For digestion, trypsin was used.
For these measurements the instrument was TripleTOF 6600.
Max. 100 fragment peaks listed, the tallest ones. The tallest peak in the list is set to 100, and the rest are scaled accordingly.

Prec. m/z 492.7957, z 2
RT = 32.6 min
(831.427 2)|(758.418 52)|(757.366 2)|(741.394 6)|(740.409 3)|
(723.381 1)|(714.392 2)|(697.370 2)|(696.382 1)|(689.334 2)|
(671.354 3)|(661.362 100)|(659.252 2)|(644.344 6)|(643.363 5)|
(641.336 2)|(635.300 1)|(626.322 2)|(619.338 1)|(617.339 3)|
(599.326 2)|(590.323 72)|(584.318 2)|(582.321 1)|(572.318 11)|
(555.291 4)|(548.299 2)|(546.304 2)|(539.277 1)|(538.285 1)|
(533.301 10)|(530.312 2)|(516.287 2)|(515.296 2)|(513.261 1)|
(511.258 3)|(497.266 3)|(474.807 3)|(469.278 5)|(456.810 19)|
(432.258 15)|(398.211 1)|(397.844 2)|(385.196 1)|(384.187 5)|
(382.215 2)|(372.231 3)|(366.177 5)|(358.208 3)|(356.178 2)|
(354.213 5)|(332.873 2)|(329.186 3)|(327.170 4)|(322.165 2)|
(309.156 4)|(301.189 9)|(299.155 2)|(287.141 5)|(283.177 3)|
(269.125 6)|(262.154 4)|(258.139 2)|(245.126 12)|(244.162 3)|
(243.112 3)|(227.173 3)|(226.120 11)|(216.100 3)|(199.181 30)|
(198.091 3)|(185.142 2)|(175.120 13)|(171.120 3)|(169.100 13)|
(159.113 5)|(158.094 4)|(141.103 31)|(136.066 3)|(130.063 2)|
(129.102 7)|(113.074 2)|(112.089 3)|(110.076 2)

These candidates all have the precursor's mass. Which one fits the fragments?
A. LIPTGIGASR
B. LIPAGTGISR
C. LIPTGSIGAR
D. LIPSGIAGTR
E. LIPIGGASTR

Answer: B

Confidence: 99%
Peak annotations:
158.09 y1-NH3
175.12 y1
199.18 a2
216.10 int. GTG
226.12 int. PAG
227.17 b2
245.13 y2-NH3
262.15 y2
358.21 y3-NH3
384.19 int. PAGTG
432.26 y4
515.30 y5-H2O
516.29 y5-NH3
533.30 y5
572.32 y6-H2O
590.32 y6
643.36 y7-H2O
644.34 y7-NH3
661.36 y7
740.41 y8-H2O
741.39 y8-NH3
758.42 y8